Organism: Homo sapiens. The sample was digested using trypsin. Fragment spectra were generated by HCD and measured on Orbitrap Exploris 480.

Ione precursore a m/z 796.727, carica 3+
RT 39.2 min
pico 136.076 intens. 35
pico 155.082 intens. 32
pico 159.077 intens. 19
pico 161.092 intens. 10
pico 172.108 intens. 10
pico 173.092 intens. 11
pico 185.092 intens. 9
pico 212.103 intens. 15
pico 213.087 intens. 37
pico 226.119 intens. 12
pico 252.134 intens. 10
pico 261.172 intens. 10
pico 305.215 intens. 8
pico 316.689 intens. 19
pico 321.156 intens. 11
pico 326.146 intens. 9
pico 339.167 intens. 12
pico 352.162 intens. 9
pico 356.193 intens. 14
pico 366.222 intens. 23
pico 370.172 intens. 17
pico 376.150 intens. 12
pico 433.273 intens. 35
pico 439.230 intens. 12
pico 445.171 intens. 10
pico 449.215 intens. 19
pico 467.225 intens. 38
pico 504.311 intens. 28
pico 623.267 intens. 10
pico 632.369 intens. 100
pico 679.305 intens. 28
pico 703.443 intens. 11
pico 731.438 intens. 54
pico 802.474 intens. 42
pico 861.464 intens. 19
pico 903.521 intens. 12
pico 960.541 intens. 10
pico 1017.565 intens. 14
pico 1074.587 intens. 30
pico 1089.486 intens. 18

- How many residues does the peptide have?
  Its length is 23 residues.

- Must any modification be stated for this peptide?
  Yes, the following: a TMTpro tag on the N-terminus.

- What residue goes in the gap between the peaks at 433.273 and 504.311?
  Delta = 71.038; match: alanine (A) (residue mass 71.037).

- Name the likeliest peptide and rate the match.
  (+304.21)-QAQVATGGGPGAPPGSQPDYSAA
Conf.: near certain, 99%

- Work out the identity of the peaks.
  136.076	immonium Y
155.082	GP internal
159.077	TG internal
161.092	y2+
173.092	AT internal
185.092	PD-CO internal
212.103	GGP internal
213.087	PD internal
226.119	QP internal
252.134	PPG internal
305.215	intact tag
339.167	PPGS internal
370.172	PGSQ internal
376.150	PDY internal
433.273	b1+
467.225	PPGSQ internal
504.311	b2+
623.267	y6+
632.369	b3+
703.443	a4+
731.438	b4+
802.474	b5+
903.521	b6+
960.541	b7+
1017.565	b8+
1074.587	b9+
1089.486	y11+